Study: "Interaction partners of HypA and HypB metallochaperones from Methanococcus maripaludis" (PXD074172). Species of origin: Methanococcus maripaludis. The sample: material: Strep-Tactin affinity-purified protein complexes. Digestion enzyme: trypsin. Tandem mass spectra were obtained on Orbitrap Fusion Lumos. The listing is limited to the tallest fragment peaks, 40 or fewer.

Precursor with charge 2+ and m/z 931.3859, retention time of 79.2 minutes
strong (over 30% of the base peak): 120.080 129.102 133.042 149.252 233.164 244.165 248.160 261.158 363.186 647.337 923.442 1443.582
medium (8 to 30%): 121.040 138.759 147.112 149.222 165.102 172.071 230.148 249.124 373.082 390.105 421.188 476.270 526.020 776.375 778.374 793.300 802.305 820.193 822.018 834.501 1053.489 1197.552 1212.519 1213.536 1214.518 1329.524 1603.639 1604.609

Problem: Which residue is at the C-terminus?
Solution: It is lysine (K).

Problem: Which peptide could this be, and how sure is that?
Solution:
  IFC(cam)NDC(cam)EFEGNLDTK	confident, 99%

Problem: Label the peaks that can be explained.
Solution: y1 +K at 147.112; y2 +T at 248.160; y3 +D at 363.186; y4 +L at 476.270; y6 +GN at 647.337; y7 +E at 776.375; y8 +F at 923.442; y10 +C(cam)E at 1212.519; b2 +IF at 261.158; b3 +C(cam) at 421.188; y1-H2O at 129.102; y2-H2O at 230.148; a2 at 233.164; internal GN at 172.071; internal C(cam)ND at 390.105; immonium F at 120.080; immonium C(cam) at 133.042

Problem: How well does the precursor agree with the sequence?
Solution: The m/z calculates to 931.3902, so the error is -4.6 ppm.

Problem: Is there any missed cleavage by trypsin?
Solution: None were missed.

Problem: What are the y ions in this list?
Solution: y1, y2, y3, y4, y6, y7, y8 and y10.

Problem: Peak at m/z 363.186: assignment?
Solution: m/z 363.186 is labelled y3, which refers to the last 3 residues (DTK), charge 1+.